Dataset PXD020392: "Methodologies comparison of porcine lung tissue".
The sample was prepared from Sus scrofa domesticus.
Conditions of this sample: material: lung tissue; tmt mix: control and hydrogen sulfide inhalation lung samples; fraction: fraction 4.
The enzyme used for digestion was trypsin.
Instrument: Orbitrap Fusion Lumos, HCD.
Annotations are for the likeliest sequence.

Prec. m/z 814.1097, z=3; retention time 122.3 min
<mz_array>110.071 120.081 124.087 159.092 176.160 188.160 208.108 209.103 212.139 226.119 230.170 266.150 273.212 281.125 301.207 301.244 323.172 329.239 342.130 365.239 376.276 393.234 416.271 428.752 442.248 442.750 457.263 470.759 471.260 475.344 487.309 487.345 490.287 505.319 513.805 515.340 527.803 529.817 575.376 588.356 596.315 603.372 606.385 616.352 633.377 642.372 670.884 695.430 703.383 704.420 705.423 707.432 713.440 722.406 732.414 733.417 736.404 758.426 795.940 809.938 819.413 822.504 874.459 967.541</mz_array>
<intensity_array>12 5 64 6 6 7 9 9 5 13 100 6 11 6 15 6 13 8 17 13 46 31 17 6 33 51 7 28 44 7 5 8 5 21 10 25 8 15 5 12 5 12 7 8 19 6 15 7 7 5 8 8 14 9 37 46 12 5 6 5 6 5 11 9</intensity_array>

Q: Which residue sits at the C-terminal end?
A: Lysine (K).

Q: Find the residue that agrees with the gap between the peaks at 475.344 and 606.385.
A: Subtraction gives 131.041, which matches the residue mass of methionine (M) (131.040).

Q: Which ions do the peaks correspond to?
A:
* 110.071 = imm. H
* 230.170 = tag ion
* 301.244 = a1
* 329.239 = b1
* 376.276 = y1
* 416.271 = b2
* 475.344 = y2
* 487.345 = a3
* 515.340 = b3
* 596.315 = b9^2
* 606.385 = y3
* 616.352 = y10-H2O^2
* 695.430 = b5-H2O
* 707.432 = y4
* 713.440 = b5

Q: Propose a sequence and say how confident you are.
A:
1. [+229.1629]-VSVPTHPEDVGDASLTMVK[+229.1629] (confident)

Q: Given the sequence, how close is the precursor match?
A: From the calculated m/z, 814.1101, an error of -0.5 ppm follows.

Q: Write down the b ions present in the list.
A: b1, b2, b3, b5 and b9.

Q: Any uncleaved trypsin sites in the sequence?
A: No site was missed.